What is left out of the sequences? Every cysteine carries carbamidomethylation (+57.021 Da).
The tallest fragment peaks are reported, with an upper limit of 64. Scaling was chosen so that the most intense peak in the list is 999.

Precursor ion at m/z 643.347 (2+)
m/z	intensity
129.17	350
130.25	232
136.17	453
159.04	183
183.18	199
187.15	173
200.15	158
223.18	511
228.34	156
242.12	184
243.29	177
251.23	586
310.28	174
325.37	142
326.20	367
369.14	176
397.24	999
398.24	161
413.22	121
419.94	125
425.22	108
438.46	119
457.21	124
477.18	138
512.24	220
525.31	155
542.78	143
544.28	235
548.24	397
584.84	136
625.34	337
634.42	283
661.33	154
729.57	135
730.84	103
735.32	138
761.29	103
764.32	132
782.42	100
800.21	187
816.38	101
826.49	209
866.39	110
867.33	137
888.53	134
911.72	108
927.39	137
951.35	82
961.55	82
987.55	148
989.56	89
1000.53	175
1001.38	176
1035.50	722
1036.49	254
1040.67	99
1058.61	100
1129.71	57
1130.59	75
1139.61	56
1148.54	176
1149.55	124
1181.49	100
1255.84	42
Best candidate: HLFNILAGSEGK, secure
PTMs: none | Calculated mass: 1284.6826 Da | Intensity explained: 38% | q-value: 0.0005 | Source protein: Stalled ribosome sensor GCN1 (gcn1, A0AC58G8S1) | Residues: 343-354 | Species: Danio rerio | Stretches of unproven order: S9-G11
Assignments: {"129.17": "y1-H2O", "223.18": "a2", "251.23": "b2", "398.24": "b3", "477.18": "y5", "512.24": "b4", "548.24": "y6", "625.34": "b5", "634.42": "parent-H2O²⁺", "661.33": "y7", "866.39": "b8", "888.53": "y9", "1035.50": "y10", "1036.49": "y10 13C", "1130.59": "y11-H2O", "1139.61": "b11", "1148.54": "y11", "1149.55": "y11 13C"}

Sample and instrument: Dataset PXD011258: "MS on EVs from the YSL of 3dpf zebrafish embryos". The sample originates from Danio rerio. Embryos dissociated with collagenase I; exosomes isolated from supernatant by ultracentrifugation; GFP-trap enrichment; nanoLC C18 100 min gradient on Orbitrap Fusion, HCD with ion trap MS2. Sample details: material: extracellular vesicles. Digested with trypsin. Run on LTQ Orbitrap, fragmented with HCD. Low-resolution MS/MS; allow 0.5 m/z on fragment masses.